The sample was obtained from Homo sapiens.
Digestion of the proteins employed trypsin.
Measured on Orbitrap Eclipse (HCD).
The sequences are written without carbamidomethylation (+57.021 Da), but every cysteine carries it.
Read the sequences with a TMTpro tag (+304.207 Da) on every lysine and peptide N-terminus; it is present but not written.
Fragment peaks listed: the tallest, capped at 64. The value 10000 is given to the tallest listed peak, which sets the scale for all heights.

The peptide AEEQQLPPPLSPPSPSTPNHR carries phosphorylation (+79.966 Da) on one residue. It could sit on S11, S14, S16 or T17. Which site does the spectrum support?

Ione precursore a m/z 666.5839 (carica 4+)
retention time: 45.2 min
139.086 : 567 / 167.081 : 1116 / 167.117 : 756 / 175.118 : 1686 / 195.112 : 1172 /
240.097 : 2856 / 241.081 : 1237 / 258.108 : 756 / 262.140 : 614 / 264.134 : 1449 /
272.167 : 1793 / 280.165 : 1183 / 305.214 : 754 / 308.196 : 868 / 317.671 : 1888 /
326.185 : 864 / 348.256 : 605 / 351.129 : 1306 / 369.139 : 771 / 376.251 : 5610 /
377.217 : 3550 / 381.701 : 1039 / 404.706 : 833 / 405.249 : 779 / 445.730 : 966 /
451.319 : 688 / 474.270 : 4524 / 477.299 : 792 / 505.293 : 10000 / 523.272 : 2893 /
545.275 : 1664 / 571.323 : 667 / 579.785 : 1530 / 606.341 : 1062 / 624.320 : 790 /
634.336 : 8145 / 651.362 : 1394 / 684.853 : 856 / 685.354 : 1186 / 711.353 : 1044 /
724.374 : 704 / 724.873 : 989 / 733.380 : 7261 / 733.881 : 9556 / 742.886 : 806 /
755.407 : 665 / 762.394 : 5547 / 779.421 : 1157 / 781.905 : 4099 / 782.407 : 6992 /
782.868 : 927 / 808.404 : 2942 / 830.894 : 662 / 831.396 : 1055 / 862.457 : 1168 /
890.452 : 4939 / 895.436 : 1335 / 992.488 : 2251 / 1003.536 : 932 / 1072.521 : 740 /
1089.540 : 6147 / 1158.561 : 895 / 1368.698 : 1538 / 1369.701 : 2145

Fits S11, not S14: y10²⁺ at 545.275, y9 at 992.488 and y10 at 1089.540. Agreement with y7 at 808.404, y9 at 992.488 and y10 at 1089.540 is found for S11 but not for S16. A fit to y7 at 808.404, y9 at 992.488 and y10 at 1089.540 is obtained with S11 and not with T17. The residue carrying it is S11: AEEQQLPPPLS[+79.9663]PPSPSTPNHR.

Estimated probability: 99%
Fragment ions:
- 167.117: PP-CO internal
- 175.118: y1
- 195.112: PP internal
- 240.097: EQ-H2O internal
- 258.108: EQ internal
- 262.140: y4²⁺
- 305.214: tag ion
- 308.196: LPP internal
- 348.256: a1
- 376.251: b1
- 404.706: y7²⁺
- 405.249: LPPP internal
- 477.299: a2
- 505.293: b2
- 523.272: y4
- 545.275: y10²⁺
- 579.785: y11-H3PO4²⁺
- 606.341: a3
- 624.320: y5
- 634.336: b3
- 684.853: y13-H3PO4²⁺
- 685.354: y13-H3PO4²⁺ iso1
- 711.353: y6
- 733.380: y14-H3PO4²⁺
- 733.881: y14-H3PO4²⁺ iso1
- 762.394: b4
- 781.905: y15-H3PO4²⁺
- 782.407: y15-H3PO4²⁺ iso1
- 808.404: y7
- 830.894: y15²⁺
- 831.396: y15²⁺ iso1
- 862.457: a5
- 890.452: b5
- 895.436: y8
- 992.488: y9
- 1003.536: b6
- 1072.521: y10-NH3
- 1089.540: y10
- 1158.561: y11-H3PO4
- 1368.698: y13-H3PO4
- 1369.701: y13-H3PO4 iso1